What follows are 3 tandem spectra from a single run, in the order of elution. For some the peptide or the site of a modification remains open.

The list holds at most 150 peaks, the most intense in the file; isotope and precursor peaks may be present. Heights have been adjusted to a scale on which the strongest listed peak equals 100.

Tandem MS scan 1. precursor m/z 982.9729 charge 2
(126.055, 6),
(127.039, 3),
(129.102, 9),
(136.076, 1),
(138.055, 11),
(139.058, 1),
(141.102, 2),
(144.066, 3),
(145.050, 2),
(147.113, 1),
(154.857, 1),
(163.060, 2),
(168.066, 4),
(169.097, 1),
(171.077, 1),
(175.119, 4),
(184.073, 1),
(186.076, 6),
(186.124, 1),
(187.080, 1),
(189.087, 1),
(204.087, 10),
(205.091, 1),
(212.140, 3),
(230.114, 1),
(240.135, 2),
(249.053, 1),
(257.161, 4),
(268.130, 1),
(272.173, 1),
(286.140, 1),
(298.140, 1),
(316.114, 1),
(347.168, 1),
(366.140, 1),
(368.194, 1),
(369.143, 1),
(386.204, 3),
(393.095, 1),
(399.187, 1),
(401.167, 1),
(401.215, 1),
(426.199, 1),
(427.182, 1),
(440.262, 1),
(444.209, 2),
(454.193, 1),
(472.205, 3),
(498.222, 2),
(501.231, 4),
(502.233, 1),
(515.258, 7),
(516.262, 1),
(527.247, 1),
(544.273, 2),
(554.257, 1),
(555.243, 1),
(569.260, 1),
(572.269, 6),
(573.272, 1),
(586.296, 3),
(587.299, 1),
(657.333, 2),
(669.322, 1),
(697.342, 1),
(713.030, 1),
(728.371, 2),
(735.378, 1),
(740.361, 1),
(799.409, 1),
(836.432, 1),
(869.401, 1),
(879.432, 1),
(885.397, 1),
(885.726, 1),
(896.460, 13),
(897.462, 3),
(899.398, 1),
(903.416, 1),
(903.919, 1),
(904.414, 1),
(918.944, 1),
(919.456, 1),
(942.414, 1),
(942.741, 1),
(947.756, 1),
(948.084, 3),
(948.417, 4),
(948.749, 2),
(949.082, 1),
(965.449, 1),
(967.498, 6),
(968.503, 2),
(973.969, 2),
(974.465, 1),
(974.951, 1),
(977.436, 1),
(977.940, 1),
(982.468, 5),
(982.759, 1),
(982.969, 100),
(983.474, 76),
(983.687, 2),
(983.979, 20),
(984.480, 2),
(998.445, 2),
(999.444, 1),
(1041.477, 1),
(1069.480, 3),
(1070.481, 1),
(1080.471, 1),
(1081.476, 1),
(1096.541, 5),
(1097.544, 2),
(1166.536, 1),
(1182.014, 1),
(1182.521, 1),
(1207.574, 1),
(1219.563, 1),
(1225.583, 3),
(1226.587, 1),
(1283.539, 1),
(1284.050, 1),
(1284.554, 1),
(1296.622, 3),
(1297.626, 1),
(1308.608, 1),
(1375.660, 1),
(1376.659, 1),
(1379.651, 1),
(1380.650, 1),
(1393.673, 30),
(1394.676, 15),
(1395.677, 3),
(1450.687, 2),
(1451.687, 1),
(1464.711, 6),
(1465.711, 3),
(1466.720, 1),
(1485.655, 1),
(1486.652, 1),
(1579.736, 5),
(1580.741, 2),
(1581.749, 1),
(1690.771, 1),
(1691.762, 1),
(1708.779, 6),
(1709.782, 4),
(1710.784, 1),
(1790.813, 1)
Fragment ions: y1 +R (175.12), y3 +GD (347.17), y5 +PA (515.26), y6 +A (586.30), y7 +A (657.33), y8 +A (728.37), y9 +A (799.41), y10 +P (896.46), y11 +A (967.50), y12 +E (1096.54), y13 +E (1225.58), y14 +A (1296.62), y15 +P (1393.67), y15++ (697.34), y16 +A (1464.71), y17 +D (1579.74), y18 +E (1708.78), y19++ +K (918.94), b2 +(+57.02)-AK (257.16), b3 +E (386.20), b4 +D (501.23), b5 +A (572.27), b6 +P (669.32), b7 +A (740.36), b8 +E (869.40), b9 +E (998.45), b10 +A (1069.48), b11 +P (1166.54), b13 +AA (1308.61), b14 +A (1379.65), b15 +A (1450.69), b19 (1790.81), y10-NH3 (879.43), y13-H2O (1207.57), y15-H2O (1375.66), y18-H2O (1690.77), b2-NH3 (240.14), b3-H2O (368.19), b5-H2O (554.26), b5-NH3 (555.24), b12-H2O (1219.56), a5 (544.27), prec-H2O++ (973.97), prec++ (982.97), int(AP-CO) (141.10), int(AP) (169.10), int(PAE) (298.14), int(EDA) (316.11), int(AEEA) (401.17), int(PAEE) (427.18), int(KEDA) (444.21), int(PAEEA) (498.22), b4 13C (502.23), y5 13C (516.26), b5 13C (573.27), y6 13C (587.30), y10 13C (897.46), y11 13C (968.50), prec-H2O++ 13C (974.47), prec++ 13C (983.47), prec++ 13C2 (983.98), prec++ 13C3 (984.48), b9 13C (999.44), b10 13C (1070.48), y12 13C (1097.54), y13 13C (1226.59), y14 13C (1297.63), y15-H2O 13C (1376.66), b14 13C (1380.65), y15 13C (1394.68), y15 13C2 (1395.68), b15 13C (1451.69), y16 13C (1465.71), y16 13C2 (1466.72), y17 13C (1580.74), y17 13C2 (1581.75), y18-H2O 13C (1691.76), y18 13C (1709.78), y18 13C2 (1710.78)
Proposed peptides:
1. (+57.02)-AKEDAPAEEAPAAAAPAGDR (0.75)

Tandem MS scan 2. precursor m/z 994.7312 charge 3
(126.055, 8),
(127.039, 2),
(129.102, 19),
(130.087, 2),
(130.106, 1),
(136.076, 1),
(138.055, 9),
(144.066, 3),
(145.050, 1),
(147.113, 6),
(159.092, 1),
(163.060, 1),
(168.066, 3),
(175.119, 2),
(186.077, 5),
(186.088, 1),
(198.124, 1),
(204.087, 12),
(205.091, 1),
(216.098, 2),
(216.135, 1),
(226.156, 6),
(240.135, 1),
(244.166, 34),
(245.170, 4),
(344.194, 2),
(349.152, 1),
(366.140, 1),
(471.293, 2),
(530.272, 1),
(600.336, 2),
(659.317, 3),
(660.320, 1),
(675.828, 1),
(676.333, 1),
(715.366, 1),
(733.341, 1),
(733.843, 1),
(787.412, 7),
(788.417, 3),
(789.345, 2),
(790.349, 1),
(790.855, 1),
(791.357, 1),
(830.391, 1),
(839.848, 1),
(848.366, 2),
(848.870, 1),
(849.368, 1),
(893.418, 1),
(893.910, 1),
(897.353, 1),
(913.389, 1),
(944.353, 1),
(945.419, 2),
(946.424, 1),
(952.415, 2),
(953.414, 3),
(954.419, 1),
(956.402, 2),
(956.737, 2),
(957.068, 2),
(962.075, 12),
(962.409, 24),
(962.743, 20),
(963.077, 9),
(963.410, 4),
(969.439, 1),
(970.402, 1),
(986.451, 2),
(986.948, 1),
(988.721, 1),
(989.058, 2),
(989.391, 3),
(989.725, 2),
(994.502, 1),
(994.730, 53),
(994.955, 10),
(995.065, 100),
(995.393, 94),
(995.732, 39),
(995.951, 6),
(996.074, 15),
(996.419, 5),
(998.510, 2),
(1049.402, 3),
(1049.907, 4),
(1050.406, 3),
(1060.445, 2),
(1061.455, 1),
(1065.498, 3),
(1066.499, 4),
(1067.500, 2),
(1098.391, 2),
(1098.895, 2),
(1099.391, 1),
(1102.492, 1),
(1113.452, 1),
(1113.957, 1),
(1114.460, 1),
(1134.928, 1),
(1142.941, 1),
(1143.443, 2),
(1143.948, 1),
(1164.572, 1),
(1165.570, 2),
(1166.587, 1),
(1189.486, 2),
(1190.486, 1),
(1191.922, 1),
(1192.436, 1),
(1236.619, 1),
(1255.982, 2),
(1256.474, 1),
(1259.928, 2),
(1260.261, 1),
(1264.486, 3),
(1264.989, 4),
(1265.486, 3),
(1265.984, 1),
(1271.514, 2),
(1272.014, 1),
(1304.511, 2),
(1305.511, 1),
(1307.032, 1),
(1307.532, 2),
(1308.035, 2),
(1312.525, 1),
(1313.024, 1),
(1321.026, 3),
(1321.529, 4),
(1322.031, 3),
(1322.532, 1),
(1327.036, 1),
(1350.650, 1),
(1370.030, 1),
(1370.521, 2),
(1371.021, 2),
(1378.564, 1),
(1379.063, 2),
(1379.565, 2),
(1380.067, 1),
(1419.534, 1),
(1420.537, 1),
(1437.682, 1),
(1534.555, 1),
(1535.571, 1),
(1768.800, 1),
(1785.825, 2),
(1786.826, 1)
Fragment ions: y1 +K (147.11), y2 +P (244.17), y5 +GGI (471.29), y6 +E (600.34), y7 +D (715.37), y8 +D (830.39), y9 +D (945.42), y10 +D (1060.45), y11 +E (1189.49), y12 +D (1304.51), y13 +D (1419.53), y14 +D (1534.56), y21++ (1098.39), b2 +KS (216.14), b3 +Q (344.19), b4 +W (530.27), b5 +E (659.32), b6 +K (787.41), b9 +PGG (998.51), b15++ (839.85), b16++ +D (897.35), b21++ (1191.92), b25++ (1370.03), y1-H2O (129.10), y1-NH3 (130.09), y2-H2O (226.16), y21-H3PO4++ (1049.40), y22-H3PO4++ (1113.45), y26-H3PO4++ (1378.56), b2-H2O (198.12), b13-H3PO4 (1350.65), b13-H3PO4++ (675.83), b14-H3PO4++ (733.34), b16-H3PO4++ (848.37), b18-H3PO4++ (970.40), b21-H3PO4++ (1142.94), b24-H3PO4++ (1264.49), b25-H3PO4++ (1321.03), prec-H3PO4+++ (962.08), prec-H2O+++ (988.72), prec-NH3+++ (989.06), prec+++ (994.73), int(SQ) (216.10), W immonium (159.09), y1-H2O 13C (130.11), y2 13C (245.17), b5 13C (660.32), b13-H3PO4++ 13C (676.33), b14-H3PO4++ 13C (733.84), b6 13C (788.42), b16-H3PO4++ 13C (848.87), b16-H3PO4++ 13C2 (849.37), y9 13C (946.42), prec-H3PO4+++ 13C (962.41), prec-H3PO4+++ 13C2 (962.74), prec-H3PO4+++ 13C3 (963.08), prec-NH3+++ 13C (989.39), prec-NH3+++ 13C2 (989.73), prec+++ 13C (995.07), prec+++ 13C2 (995.39), prec+++ 13C3 (995.73), y21-H3PO4++ 13C (1049.91), y21-H3PO4++ 13C2 (1050.41), y10 13C (1061.46), y21++ 13C (1098.90), y21++ 13C2 (1099.39), y22-H3PO4++ 13C (1113.96), y22-H3PO4++ 13C2 (1114.46), b21-H3PO4++ 13C (1143.44), b21-H3PO4++ 13C2 (1143.95), y11 13C (1190.49), b24-H3PO4++ 13C (1264.99), b24-H3PO4++ 13C2 (1265.49), b24-H3PO4++ 13C3 (1265.98), y12 13C (1305.51), b25-H3PO4++ 13C (1321.53), b25-H3PO4++ 13C2 (1322.03), b25-H3PO4++ 13C3 (1322.53), b25++ 13C (1370.52), b25++ 13C2 (1371.02), y26-H3PO4++ 13C (1379.06), y26-H3PO4++ 13C2 (1379.57), y26-H3PO4++ 13C3 (1380.07), y13 13C (1420.54), y14 13C (1535.57)
Proposed peptides:
1. KSQWEKPGGPAS(+79.97)DDDDEDDDDEGGIPK (0.95)
PTMs: phosphorylation on S12
Calculated monoisotopic mass: 2981.1724 Da
Share of listed intensity explained: 77%
Bond coverage: 18 of 26
Organism: Bombyx mori

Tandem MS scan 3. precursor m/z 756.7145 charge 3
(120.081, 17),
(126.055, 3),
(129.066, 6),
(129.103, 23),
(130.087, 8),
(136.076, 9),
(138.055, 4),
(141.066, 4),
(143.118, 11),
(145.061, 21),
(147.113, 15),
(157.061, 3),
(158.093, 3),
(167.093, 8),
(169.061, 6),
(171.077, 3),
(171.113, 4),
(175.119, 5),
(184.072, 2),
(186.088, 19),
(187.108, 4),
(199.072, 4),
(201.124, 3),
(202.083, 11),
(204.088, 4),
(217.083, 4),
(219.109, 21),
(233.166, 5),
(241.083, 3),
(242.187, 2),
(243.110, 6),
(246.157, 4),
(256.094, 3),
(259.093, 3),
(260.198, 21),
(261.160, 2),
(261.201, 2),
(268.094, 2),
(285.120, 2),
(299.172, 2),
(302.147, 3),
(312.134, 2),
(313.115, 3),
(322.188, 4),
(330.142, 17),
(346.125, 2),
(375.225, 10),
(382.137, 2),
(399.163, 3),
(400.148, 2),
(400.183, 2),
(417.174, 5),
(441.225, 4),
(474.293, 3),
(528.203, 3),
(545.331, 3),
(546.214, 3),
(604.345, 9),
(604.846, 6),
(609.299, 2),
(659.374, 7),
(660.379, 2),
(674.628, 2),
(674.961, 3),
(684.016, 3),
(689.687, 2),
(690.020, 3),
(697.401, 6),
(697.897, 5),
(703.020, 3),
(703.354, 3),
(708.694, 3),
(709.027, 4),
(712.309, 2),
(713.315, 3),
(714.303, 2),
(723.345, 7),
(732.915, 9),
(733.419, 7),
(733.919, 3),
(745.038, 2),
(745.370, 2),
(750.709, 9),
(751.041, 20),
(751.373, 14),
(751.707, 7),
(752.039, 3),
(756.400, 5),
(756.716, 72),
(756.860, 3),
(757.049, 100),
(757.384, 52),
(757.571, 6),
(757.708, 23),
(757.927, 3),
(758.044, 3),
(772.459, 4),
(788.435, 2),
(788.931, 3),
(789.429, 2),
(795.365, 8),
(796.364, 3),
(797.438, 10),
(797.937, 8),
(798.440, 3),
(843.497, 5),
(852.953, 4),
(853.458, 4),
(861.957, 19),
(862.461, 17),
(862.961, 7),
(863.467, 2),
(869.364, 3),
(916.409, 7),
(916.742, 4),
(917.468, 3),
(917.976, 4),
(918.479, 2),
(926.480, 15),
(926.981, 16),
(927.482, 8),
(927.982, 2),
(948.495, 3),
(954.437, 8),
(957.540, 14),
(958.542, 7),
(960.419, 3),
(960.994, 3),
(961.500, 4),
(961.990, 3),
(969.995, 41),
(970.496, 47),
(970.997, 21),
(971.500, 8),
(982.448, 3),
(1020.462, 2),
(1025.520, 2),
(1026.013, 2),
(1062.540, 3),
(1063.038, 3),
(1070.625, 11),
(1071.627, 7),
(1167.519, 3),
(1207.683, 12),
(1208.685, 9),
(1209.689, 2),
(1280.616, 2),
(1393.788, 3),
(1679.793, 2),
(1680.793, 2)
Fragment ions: y1 +K (147.11), y2 +L (260.20), y3 +D (375.23), y4 +V (474.29), y5 +A (545.33), y6 +N (659.37), y7 +I (772.46), y8 +A (843.50), y9 +N (957.54), y10 +L (1070.63), y11 +H (1207.68), y11++ (604.35), y13 +SV (1393.79), y13++ (697.40), y14++ +A (732.92), y15++ +E (797.44), y16++ +E (861.96), y17++ +E (926.48), y18++ +S (970.00), y19+++ +Q (689.69), y20++ +G (1062.54), y20+++ (708.69), b2 +SG (145.06), b3 +G (202.08), b4 +Q (330.14), b5 +S (417.17), b6 +E (546.21), b14++ (713.32), y1-H2O (129.10), y1-NH3 (130.09), y2-H2O (242.19), y15-H2O++ (788.44), y16-H2O++ (852.95), y17-H2O++ (917.47), y18-H2O++ (960.99), y19-NH3++ (1025.52), b3-H2O (184.07), b4-H2O (312.13), b4-NH3 (313.12), b5-H2O (399.16), b5-NH3 (400.15), b6-H2O (528.20), a4 (302.15), prec-H2O+++ (750.71), prec-NH3+++ (751.04), prec+++ (756.72), int(AV-CO) (143.12), int(GQ-CO) (158.09), int(AV) (171.11), int(GQ) (186.09), int(SV) (187.11), int(SE-H2O) (199.07), int(SE) (217.08), int(EE-H2O) (241.08), int(GGQ) (243.11), int(EE) (259.09), int(LNA) (299.17), int(SEE) (346.13), int(NAVD) (400.18), y2 13C (261.20), y11++ 13C (604.85), y6 13C (660.38), y19+++ 13C (690.02), y13++ 13C (697.90), y20+++ 13C (709.03), y14++ 13C (733.42), y14++ 13C2 (733.92), prec-NH3+++ 13C (751.37), prec-NH3+++ 13C2 (751.71), prec-NH3+++ 13C3 (752.04), prec+++ 13C (757.05), prec+++ 13C2 (757.38), y15-H2O++ 13C (788.93), y15-H2O++ 13C2 (789.43), y15++ 13C (797.94), y15++ 13C2 (798.44), y16-H2O++ 13C (853.46), y16++ 13C (862.46), y16++ 13C2 (862.96), y16++ 13C3 (863.47), y17-H2O++ 13C (917.98), y17-H2O++ 13C2 (918.48), y17++ 13C (926.98), y17++ 13C2 (927.48), y17++ 13C3 (927.98), y9 13C (958.54), y18-H2O++ 13C (961.50), y18++ 13C (970.50), y18++ 13C2 (971.00), y18++ 13C3 (971.50), y19-NH3++ 13C (1026.01), y20++ 13C (1063.04), y10 13C (1071.63), y11 13C (1208.69), y11 13C2 (1209.69)
Proposed peptides:
1. SGGQSEEEASVHLNAINAVDLK (0.99)
PTMs: none
Calculated monoisotopic mass: 2267.1030 Da
Share of listed intensity explained: 78%
Bond coverage: 19 of 21
Cleavage: one end was not made by the enzyme

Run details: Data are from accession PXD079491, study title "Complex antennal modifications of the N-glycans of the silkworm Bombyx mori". Sample: Bombyx mori. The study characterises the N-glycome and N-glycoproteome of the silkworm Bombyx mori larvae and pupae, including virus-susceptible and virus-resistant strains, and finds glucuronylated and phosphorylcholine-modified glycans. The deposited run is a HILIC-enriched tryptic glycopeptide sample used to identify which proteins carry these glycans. Silkworm proteins, HILIC-enriched and trypsin-digested in solution (or gel bands in-gel digested), run on an Ultimate 3000 nano-HPLC with PepMap precolumn and a Q Exactive HF by LC-MS/MS. The sample: extract: HILIC glycopeptide enrichment, trypsin in-solution digest. Proteins were subjected to digestion with trypsin. Fragment spectra were generated by HCD and measured on Q Exactive HF.